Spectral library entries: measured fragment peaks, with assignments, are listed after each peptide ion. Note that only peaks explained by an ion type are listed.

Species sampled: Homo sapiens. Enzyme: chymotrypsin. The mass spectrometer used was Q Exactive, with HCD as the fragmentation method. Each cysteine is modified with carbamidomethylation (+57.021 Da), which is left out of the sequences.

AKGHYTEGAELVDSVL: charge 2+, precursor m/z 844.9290
132.102 7 y1
136.076 13 Imm-Y
159.113 11 int SV-CO
187.107 16 int SV
200.139 8 b2
203.066 11 int DS
213.160 8 y2-H2O
215.103 7 int VD
231.170 15 y2
243.134 8 int EL
258.109 9 int EGA
284.124 32 int VDS-H2O
302.135 15 int VDS
394.220 7 b4
458.220 7 b9++
522.740 44 b10++
557.282 12 b5
570.278 12 b11-H2O++
579.283 100 b11++
628.817 56 b12++
686.330 41 b13++
720.841 65 b14-H2O++
729.847 47 b14++
770.373 16 b15-H2O++
779.383 8 b15++
787.372 12 b7
915.433 17 b9
1044.473 40 b10
1157.558 52 b11
1256.628 33 b12
1371.644 11 b13
1440.685 16 b14-H2O
1458.696 15 b14
Conf.: 99%

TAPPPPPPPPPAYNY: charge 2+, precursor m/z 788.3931
136.076 100 Imm-Y
182.081 17 y1
266.149 8 int APP
270.145 5 b3
278.113 29 y2-H2O
279.097 28 y2-NH3
292.165 41 int PPP
296.124 31 y2
363.202 7 int APPP
367.198 6 b4
389.218 60 int PPPP
442.162 6 y3-NH3
459.187 6 y3
460.257 5 int PPPPA
464.252 6 b5
526.267 7 int PPPAY
557.309 29 int PPPPPA
561.306 6 b6
583.324 11 int PPPPPP
623.320 6 int PPPPAY
627.276 6 y5
658.354 7 b7
724.327 16 y6
821.383 17 y7
918.432 18 y8
1015.483 8 y9
1112.548 5 y10
Conf.: 99%

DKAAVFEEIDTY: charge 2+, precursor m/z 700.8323
120.081 44 Imm-F
136.076 54 Imm-Y
182.081 100 y1
189.087 22 int DT-CO
199.071 7 int DT-H2O
201.123 12 int ID-CO
217.082 41 int DT
226.119 22 b2-H2O
227.102 8 b2-NH3
229.119 11 int ID
242.149 11 int AAV
244.129 13 b2
259.092 9 int EE
265.118 13 y2-H2O
271.176 13 int KAA
277.117 21 int FE
283.129 64 y2
297.157 10 b3-H2O
315.166 13 b3
330.166 7 int IDT
380.145 23 y3-H2O
386.202 16 b4
406.160 23 int FEE
457.277 11 a5
485.273 46 b5
493.231 7 y4-H2O
519.247 8 int FEEI
632.339 17 b6
761.383 18 b7
872.418 8 b8-H2O
890.430 48 b8
1003.507 19 b9
1118.536 36 b10
1219.584 7 b11
Conf.: 99%

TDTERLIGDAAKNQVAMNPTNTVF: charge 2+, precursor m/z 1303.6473
295.140 9 int NPT-H2O
313.150 19 int NPT
414.197 25 int PTNT
513.267 35 int PTNTV
603.273 15 b5
660.338 10 y6-H2O
661.323 12 y6-NH3
678.345 76 y6
716.357 15 b6
792.388 23 y7
829.442 63 b7
886.458 12 b8
956.474 9 b18-NH3++
964.978 30 b18++
994.463 9 y9
1001.489 100 b9
1013.504 11 b19++
1055.522 10 b20-NH3++
1064.031 11 b20++
1072.531 24 b10
1112.543 8 b21-NH3++
1121.050 25 b21++
1143.563 39 b11
1162.571 20 b22-H2O++
1171.576 23 b22++
1195.610 25 y22++
1212.111 13 b23-H2O++
1212.600 29 b23-NH3++
1221.117 35 b23++
1271.659 34 b12
1294.642 35 precursor-H2O++
1295.140 70 precursor-NH3++
1385.702 14 b13
1463.730 11 y13
1513.754 19 b14
1584.825 14 a15
1605.804 27 y15
1612.826 49 b15
1683.869 30 b16
1777.858 10 y17
1814.906 42 b17
1911.936 17 b18-NH3
1928.957 85 b18
Conf.: 99%